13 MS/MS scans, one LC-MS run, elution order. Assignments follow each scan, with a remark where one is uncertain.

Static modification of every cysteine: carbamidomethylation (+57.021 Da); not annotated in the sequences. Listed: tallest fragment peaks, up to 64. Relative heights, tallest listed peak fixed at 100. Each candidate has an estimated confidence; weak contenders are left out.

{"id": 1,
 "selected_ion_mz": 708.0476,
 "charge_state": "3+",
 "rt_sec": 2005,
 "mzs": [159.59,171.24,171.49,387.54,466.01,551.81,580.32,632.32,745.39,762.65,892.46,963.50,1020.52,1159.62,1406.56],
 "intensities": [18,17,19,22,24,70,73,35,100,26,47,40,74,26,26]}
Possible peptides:
* RPSGSFIFAGPSGVGKTELSK | 0.90
Error: -0.4 ppm
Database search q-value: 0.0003
Taxon: Mycolicibacterium smegmatis
Measured neutral mass: 2121.121 Da
What each peak is: y11++ 551.81, y12++ 580.32, b6 632.32, b7 745.39, b8 892.46, b9 963.50, b10 1020.52

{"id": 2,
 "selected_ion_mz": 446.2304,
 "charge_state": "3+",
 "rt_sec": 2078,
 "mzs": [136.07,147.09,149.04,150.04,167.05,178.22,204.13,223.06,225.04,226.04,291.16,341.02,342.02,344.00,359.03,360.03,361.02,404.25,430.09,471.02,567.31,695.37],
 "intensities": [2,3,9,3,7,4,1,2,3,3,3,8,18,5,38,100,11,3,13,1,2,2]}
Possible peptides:
* NPESLTGAYLSGK | 0.90
Error: +1.7 ppm
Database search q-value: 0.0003
Taxon: Mycolicibacterium smegmatis
Measured neutral mass: 1335.669 Da
What each peak is: imm(Y) 136.07, y2 204.13, y3 291.16, y4 404.25, y5 567.31, y7 695.37

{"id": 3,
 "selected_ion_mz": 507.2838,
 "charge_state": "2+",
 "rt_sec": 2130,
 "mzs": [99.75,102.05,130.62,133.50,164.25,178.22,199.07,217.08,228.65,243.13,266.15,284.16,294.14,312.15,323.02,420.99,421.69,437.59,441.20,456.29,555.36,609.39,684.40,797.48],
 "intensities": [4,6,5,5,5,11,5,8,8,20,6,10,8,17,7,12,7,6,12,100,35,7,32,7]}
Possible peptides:
* ESIEVPAIR | 0.99
Error: -2.2 ppm
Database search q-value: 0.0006
Taxon: Mycolicibacterium smegmatis
Measured neutral mass: 1012.553 Da
What each peak is: a1 102.05, b2-H2O 199.07, b2 217.08, y4++ 228.65, int(IE) 243.13, b3-H2O 312.15, b4-H2O 441.20, y4 456.29, y5 555.36, y6 684.40, y7 797.48

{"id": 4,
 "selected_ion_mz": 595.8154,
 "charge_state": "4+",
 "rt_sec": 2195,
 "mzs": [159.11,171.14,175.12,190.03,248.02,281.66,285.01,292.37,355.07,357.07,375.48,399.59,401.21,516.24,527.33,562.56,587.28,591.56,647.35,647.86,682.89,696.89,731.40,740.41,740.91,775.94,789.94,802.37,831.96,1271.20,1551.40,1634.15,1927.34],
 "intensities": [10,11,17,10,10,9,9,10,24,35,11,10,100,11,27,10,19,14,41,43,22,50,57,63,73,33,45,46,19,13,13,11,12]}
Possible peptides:
* RGITVLGDRPPMVSVTNADPER | 0.90
Error: -0.2 ppm
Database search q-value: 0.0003
Taxon: Mycolicibacterium smegmatis
Measured neutral mass: 2379.232 Da
What each peak is: y1 175.12, y3 401.21, y4 516.24, b5 527.33, y5 587.28, parent-NH3++++ 591.56, b12++ 647.35, b12++ isotope 647.86, b13++ 696.89, b14-H2O++ 731.40, b14++ 740.41, b14++ isotope 740.91, b15++ 789.94, y7 802.37

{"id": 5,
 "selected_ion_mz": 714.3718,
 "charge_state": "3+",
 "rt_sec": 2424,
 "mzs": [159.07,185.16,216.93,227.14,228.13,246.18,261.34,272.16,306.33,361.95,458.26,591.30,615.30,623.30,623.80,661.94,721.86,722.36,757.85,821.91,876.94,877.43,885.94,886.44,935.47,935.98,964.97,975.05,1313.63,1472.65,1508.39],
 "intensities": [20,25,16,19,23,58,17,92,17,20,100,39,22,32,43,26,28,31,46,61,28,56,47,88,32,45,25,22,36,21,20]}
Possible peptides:
* TGLVQTVEIAGVDREDPDVK | 0.90
Error: -3.5 ppm
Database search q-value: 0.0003
Taxon: Mycolicibacterium smegmatis
Measured neutral mass: 2140.094 Da
What each peak is: b2 159.07, int(VQ) 228.13, y2 246.18, b3 272.16, y4 458.26, y13++ 721.86, y13++ isotope 722.36, y15++ 821.91, y16-H2O++ 876.94, y16-NH3++ 877.43, y16++ 885.94, y16++ isotope 886.44, y17++ 935.47, y17++ isotope 935.98

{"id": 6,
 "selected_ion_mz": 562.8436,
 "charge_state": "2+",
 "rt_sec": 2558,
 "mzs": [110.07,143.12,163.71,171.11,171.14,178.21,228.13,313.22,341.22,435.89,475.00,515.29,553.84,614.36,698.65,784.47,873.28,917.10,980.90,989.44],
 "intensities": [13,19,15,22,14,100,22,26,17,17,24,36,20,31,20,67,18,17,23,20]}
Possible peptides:
* GLGIGIVPAATR | 0.90
Error: +1.2 ppm
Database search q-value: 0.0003
Taxon: Mycolicibacterium smegmatis
Measured neutral mass: 1123.673 Da
What each peak is: a2 143.12, b2 171.11, b3 228.13, a4 313.22, b4 341.22, y5 515.29, parent-H2O++ 553.84, y6 614.36, y8 784.47

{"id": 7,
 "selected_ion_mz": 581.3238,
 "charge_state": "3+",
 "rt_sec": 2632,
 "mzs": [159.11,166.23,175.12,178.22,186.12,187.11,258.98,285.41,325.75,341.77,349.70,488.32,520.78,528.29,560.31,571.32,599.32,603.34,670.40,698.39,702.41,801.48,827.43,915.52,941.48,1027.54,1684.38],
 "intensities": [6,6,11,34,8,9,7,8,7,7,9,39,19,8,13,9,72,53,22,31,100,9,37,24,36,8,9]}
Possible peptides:
* RQATAAVENVVDTIVR | 0.99
Error: +0.8 ppm
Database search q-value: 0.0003
Taxon: Mycolicibacterium smegmatis
Measured neutral mass: 1740.950 Da
What each peak is: y1 175.12, b7++ 349.70, y4 488.32, b10++ 520.78, b5 528.29, b6 599.32, y5 603.34, a7 670.40, b7 698.39, y6 702.41, y7 801.48, b8 827.43, y8 915.52, b9 941.48, y9-NH3 1027.54

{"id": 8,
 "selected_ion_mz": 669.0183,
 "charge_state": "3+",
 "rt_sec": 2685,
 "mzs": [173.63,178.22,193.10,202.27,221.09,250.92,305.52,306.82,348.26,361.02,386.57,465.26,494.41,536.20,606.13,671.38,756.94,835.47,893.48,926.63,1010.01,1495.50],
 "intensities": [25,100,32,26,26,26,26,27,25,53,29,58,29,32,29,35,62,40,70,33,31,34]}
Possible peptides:
* GYDSAGIALIDGNGGLTVRR | 0.60
Measured neutral mass: 2004.033 Da
What each peak is: a2 193.10, b2 221.09, y9++ 465.26, y13++ 671.38, y17++ 835.47

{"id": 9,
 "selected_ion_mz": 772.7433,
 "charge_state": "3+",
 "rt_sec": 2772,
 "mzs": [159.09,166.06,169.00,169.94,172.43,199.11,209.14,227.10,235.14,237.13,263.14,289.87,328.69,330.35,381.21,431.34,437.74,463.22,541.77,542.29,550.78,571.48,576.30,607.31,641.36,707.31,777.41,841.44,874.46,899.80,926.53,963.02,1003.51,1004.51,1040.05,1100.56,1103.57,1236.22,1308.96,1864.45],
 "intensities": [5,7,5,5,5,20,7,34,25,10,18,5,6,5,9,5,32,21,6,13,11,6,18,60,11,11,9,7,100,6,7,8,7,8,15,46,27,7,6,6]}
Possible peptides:
* VYEAIVKGENIPEPGIPESFK | 0.99
Error: +1.4 ppm
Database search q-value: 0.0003
Taxon: Mycolicibacterium smegmatis
Measured neutral mass: 2315.208 Da
What each peak is: int(PE-CO) 199.11, int(PE) 227.10, a2 235.14, b2 263.14, y3 381.21, y8++ 437.74, b4 463.22, y10-H2O++ 541.77, y10++ 550.78, b5 576.30, y5 607.31, y7 777.41, y8 874.46, y18++ 963.02, y9 1003.51, y9 isotope 1004.51, y10 1100.56, b10 1103.57

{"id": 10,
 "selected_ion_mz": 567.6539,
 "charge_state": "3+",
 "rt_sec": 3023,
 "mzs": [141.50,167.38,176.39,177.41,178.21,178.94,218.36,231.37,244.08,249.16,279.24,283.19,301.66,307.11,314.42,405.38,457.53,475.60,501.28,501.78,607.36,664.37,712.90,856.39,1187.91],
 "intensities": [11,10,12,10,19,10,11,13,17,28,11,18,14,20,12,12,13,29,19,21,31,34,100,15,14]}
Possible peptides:
* YIPNLVPRPFTLDR | 0.90
Error: -0.6 ppm
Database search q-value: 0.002
Taxon: Mycolicibacterium smegmatis
Measured neutral mass: 1699.940 Da
What each peak is: a2 249.16, y12+++ 475.60, y8++ 501.28, y8++ isotope 501.78, y10++ 607.36, y11++ 664.37, y12++ 712.90

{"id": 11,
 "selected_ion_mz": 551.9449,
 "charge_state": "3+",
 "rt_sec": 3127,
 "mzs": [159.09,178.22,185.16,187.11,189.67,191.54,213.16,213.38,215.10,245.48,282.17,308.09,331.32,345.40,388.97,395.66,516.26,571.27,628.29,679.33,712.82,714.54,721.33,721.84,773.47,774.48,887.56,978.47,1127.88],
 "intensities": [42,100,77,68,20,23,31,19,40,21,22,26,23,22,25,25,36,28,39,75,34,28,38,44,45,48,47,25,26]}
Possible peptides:
* IVWGGYDAIYHFGR | 0.90
Error: +1.8 ppm
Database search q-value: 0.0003
Measured neutral mass: 1652.813 Da
What each peak is: imm(W) 159.09, a2 185.16, b2 213.16, y4 516.26, y9++ 571.27, y11++ 628.29, y5 679.33, y12-NH3++ 712.82, y12++ 721.33, y12++ isotope 721.84, y8 978.47

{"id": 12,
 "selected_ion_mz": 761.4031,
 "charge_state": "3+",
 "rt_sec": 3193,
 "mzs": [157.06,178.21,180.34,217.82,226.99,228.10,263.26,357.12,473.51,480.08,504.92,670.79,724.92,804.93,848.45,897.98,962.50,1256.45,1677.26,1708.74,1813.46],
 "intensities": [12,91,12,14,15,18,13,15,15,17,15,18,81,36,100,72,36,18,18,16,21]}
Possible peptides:
* SSALEVSCPGPEAALALVGAARR | 0.60
Measured neutral mass: 2281.187 Da
What each peak is: b2-H2O 157.06, b3-H2O 228.10, y15++ 724.92, y16++ 804.93, y17++ 848.45, y18++ 897.98, y19++ 962.50

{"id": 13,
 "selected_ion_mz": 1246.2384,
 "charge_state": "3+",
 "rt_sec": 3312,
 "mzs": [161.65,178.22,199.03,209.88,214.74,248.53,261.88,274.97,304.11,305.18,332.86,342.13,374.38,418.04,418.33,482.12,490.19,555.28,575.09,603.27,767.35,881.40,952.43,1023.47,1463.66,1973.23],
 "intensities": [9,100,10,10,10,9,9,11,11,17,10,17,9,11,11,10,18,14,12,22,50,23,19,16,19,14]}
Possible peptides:
* TSDWIIDM(ox)GPEGGAGGGTVVAQGTPEDVAANPDSYTGK | 0.90
Error: +2.3 ppm
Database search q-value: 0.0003
Taxon: Mycolicibacterium smegmatis
Measured neutral mass: 3735.693 Da
What each peak is: b3 304.11, y3 305.18, int(PED) 342.13, b4 490.19, y5 555.28, b5 603.27, y7 767.35, y8 881.40, y9 952.43, y10 1023.47, y14 1463.66

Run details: Source organism: Mycolicibacterium smegmatis. FLAG pull-downs were used to find interaction partners of the essential transcription factor CarD and of ApeB in Mycobacterium smegmatis. Eluates from CarD-FLAG, ApeB-FLAG and untagged wild-type strains were analysed at exponential and stationary growth phase, one run each. Conditions of this sample: material: cells; genotype: ApeB-FLAG; treatment: anhydrotetracycline induction; dose: 10 ng/mL anhydrotetracycline; time: exponential phase (6 h); medium: Middlebrook 7H9 with 0.2% glycerol and 0.05% Tween 80; extract: anti-FLAG immunoprecipitation eluate. Enzyme used for proteolysis: trypsin. The instrument in this experiment was Orbitrap Fusion Lumos; ions were fragmented by HCD.